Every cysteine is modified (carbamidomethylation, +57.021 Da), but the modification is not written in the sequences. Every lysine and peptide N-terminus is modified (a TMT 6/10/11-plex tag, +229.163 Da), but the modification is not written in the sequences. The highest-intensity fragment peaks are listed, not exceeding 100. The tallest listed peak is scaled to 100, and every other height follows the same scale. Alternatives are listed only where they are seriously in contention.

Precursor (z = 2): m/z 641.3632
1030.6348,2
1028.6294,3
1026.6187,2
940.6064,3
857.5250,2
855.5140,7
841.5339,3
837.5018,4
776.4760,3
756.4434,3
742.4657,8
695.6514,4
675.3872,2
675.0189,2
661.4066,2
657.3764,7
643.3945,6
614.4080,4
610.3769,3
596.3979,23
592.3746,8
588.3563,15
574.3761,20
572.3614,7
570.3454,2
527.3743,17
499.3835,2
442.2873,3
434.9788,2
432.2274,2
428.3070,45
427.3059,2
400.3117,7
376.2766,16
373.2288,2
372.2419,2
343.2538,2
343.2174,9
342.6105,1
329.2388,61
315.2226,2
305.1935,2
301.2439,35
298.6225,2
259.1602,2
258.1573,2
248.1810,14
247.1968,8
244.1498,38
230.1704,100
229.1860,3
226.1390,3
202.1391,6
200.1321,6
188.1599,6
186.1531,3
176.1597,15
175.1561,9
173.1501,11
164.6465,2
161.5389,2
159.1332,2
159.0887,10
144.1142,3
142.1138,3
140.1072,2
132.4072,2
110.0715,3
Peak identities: 230.1704 [whole tag], 301.2439 [a1], 329.2388 [b1], 376.2766 [y1], 400.3117 [a2], 428.3070 [b2], 499.3835 [a3], 527.3743 [b3], 570.3454 [y3-H2O], 588.3563 [y3], 592.3746 [p-H3PO4^2], 596.3979 [b4-H3PO4], 657.3764 [y4-H3PO4], 756.4434 [y5-H3PO4], 855.5140 [y6-H3PO4]
Interpretation: VVVS[+79.9663]PDK [confident]
Monoisotopic mass: 1280.7147 Da | Mass error: -2.2 ppm | Intensity explained: 57% | Precursor neutral mass: 1280.712 Da | Residues whose order the peaks leave open: P5-D6

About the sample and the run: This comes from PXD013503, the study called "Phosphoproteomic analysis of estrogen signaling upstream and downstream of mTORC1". Source species: Homo sapiens. Sample details: strain: MCF-7; material: cells; mixed conditions: estrogen; estrogen plus rapamycin. The data come from Q Exactive.